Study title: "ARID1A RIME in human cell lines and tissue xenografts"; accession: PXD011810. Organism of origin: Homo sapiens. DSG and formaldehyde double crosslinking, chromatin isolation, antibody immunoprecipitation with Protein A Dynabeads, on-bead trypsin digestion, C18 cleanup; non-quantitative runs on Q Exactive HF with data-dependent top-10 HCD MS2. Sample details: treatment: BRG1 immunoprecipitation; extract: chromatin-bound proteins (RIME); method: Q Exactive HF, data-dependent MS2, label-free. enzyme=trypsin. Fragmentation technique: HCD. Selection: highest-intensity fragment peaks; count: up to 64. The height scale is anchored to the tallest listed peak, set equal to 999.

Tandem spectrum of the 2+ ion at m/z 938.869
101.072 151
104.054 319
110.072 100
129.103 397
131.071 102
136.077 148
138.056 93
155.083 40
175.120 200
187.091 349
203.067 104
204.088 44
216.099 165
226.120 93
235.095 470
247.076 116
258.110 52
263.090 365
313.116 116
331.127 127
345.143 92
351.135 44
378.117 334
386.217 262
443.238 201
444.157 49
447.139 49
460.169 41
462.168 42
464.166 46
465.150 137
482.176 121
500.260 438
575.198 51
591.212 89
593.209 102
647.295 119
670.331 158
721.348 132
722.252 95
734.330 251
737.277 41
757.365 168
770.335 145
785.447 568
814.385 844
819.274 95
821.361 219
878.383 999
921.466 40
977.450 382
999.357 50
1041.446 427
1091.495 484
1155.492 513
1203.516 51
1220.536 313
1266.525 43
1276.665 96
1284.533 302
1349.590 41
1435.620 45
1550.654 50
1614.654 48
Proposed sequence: MMDSQENYGSSM(+15.99)GGPNR
Certainty: confident
PTMs: oxidation on M12 | Formula: C72H113N23O30S3 | Monoisotopic mass: 1875.7186 Da | Share of listed intensity explained: 79% | Bonds covered: 14 of 16 | Organism: Homo sapiens
What each peak is:
101.072 151 imm Q
104.054 319 imm M
110.072 100 ?
129.103 397 ?
131.071 102 ?
136.077 148 imm Y
138.056 93 ?
155.083 40 int GP
175.120 200 y(1)+
187.091 349 ?
203.067 104 int DS
204.088 44 ?
216.099 165 int SQ
226.120 93 ?
235.095 470 a(2)+
247.076 116 int MD
258.110 52 int QE
263.090 365 b(2)+
313.116 116 int DSQ-H2O
331.127 127 int DSQ
345.143 92 int SQE
351.135 44 ?
378.117 334 b(3)+
386.217 262 y(3)+
443.238 201 y(4)+
444.157 49 ?
447.139 49 b(4)-H2O+
460.169 41 int DSQE
462.168 42 int MDSQ
464.166 46 ?
465.150 137 b(4)+
482.176 121 ?
500.260 438 y(5)+
575.198 51 b(5)-H2O+
591.212 89 ?
593.209 102 b(5)+
647.295 119 y(6)+
670.331 158 y(7)-CH4SO+
721.348 132 ?
722.252 95 b(6)+
734.330 251 y(7)+
737.277 41 ?
757.365 168 y(8)-CH4SO+
770.335 145 ?
785.447 568 ?
814.385 844 y(9)-CH4SO+
819.274 95 b(7)-NH3+
821.361 219 y(8)+
878.383 999 y(9)+
921.466 40 ?
977.450 382 y(10)-CH4SO+
999.357 50 b(8)+
1041.446 427 y(10)+
1091.495 484 y(11)-CH4SO+
1155.492 513 y(11)+
1203.516 51 ?
1220.536 313 y(12)-CH4SO+
1266.525 43 y(12)-H2O+
1276.665 96 ?
1284.533 302 y(12)+
1349.590 41 ?
1435.620 45 y(14)-CH4SO+
1550.654 50 y(15)-CH4SO+
1614.654 48 y(15)+